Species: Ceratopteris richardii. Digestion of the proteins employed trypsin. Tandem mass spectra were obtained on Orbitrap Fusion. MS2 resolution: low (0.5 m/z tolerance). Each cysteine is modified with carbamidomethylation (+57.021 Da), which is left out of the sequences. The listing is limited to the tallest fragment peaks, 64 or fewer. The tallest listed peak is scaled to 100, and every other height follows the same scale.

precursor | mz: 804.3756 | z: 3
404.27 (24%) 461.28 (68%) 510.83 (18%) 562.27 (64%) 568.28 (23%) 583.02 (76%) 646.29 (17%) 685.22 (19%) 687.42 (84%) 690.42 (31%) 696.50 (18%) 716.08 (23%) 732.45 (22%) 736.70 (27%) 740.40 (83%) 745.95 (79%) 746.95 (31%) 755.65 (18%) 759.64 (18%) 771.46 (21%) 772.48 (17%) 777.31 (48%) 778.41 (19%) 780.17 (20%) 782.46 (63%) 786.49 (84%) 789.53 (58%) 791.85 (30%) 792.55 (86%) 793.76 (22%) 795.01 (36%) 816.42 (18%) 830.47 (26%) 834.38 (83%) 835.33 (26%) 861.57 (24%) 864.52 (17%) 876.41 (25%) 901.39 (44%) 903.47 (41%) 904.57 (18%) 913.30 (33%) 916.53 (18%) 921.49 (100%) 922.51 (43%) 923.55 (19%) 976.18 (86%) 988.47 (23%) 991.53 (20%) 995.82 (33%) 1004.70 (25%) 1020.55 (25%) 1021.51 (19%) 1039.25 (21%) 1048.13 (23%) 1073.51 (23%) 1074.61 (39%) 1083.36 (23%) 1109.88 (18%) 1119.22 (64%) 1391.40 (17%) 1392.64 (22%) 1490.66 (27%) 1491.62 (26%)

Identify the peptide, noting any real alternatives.
#1 FTYGVDFASSGSTAVSGSQTGSAAR	high

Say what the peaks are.
404.27  y4
461.28  y5
562.27  y6
690.42  y7
777.31  y8
834.38  y9
921.49  y10
1020.55  y11
510.83  y11²⁺
791.85  y18²⁺
568.28  b5
830.47  b7
901.39  b8
988.47  b9
696.50  b14²⁺
1490.66  b15
745.95  b15²⁺
789.53  b16²⁺
861.57  b18²⁺
976.18  b20²⁺
1004.70  b21²⁺
1048.13  b22²⁺
1083.36  b23²⁺
1119.22  b24²⁺
816.42  y9-H2O
991.53  y22-H2O²⁺
687.42  b14-H2O²⁺
916.53  b19-H2O²⁺
1074.61  b23-H2O²⁺
778.41  y8 isotope
835.33  y9 isotope
1021.51  y11 isotope
1491.62  b15 isotope

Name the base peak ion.
At m/z 921.49 the ion is y10, which denotes the last 10 residues (SGSQTGSAAR), charge 1+.

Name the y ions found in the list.
y4, y5, y6, y7, y8, y9, y10, y11 and y18.